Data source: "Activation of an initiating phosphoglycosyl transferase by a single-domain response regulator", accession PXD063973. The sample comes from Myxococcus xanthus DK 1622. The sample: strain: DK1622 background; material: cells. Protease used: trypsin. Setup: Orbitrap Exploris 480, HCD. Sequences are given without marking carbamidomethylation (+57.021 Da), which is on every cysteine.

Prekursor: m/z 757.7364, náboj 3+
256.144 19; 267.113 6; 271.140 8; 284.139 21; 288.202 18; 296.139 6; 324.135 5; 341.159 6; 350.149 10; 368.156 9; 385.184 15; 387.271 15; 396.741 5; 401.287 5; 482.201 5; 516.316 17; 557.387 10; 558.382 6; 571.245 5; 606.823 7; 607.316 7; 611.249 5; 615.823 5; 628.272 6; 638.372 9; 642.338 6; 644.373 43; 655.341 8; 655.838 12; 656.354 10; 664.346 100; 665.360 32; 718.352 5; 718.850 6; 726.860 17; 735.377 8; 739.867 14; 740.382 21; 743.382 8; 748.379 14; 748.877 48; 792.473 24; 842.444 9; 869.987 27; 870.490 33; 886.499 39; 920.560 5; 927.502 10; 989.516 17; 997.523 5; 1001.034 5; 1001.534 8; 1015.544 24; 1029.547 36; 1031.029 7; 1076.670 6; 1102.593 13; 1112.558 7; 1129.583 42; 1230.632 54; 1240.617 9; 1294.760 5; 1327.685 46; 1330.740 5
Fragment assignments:
* 288.202 = y2 +LR
* 792.473 = y8
* 396.741 = y8^2
* 920.560 = y9 +K
* 1076.670 = y11 +GV
* 1294.760 = y13 +FA
* 869.987 = y17^2
* 927.502 = y18^2 +D
* 1001.034 = y19^2 +F
* 1029.547 = y20^2 +G
* 271.140 = b3 +NVG
* 870.490 = y17^2 iso1
* 1001.534 = y19^2 iso1
Best candidate: NVGFDPEFAFAGVKPPAAAPLR
Estimated confidence: probable, 90%
Chemical formula: C107H159N27O28 | Monoisotopic mass: 2270.1848 Da | Precursor mass error: +1.1 ppm | Intensity explained: 19% | Bonds covered: 9 of 21 | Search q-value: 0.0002 | Protein match: Uncharacterized protein (MXAN_5266, Q1D1Q5) | Residues: 274-295 | Organism: Myxococcus xanthus | Neutral mass: 2270.187 Da | Order taken from the database: N1-V2, P6-A9, F10-A11, G12-V13, P15-P20, L21-R22